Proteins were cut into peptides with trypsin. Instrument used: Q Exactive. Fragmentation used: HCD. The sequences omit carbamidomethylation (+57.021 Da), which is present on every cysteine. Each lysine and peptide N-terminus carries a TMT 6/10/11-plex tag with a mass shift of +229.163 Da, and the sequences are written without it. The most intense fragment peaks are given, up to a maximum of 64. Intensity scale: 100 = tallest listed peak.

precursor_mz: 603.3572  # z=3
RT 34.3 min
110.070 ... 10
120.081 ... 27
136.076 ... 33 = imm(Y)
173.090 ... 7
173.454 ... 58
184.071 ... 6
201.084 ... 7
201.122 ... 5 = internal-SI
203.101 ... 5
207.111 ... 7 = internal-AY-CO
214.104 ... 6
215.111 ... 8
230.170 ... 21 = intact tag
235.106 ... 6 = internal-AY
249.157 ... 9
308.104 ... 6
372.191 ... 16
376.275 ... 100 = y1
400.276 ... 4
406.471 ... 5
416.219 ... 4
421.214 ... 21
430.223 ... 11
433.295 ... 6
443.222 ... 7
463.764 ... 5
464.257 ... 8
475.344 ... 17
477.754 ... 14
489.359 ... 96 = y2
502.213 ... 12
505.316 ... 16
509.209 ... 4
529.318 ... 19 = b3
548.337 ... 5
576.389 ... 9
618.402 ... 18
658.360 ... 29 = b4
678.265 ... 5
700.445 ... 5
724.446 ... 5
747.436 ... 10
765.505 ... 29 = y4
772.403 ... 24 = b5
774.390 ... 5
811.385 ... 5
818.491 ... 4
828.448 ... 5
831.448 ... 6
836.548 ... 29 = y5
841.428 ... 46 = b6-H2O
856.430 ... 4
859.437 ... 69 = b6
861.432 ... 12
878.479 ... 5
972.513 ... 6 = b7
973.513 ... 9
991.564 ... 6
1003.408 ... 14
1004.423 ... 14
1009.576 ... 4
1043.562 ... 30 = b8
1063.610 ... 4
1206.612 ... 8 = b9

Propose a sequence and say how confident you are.
AEVENSIAYLLK
Confidence: firm

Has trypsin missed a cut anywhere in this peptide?
No missed cleavages.

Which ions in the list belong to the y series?
y1, y2, y4 and y5.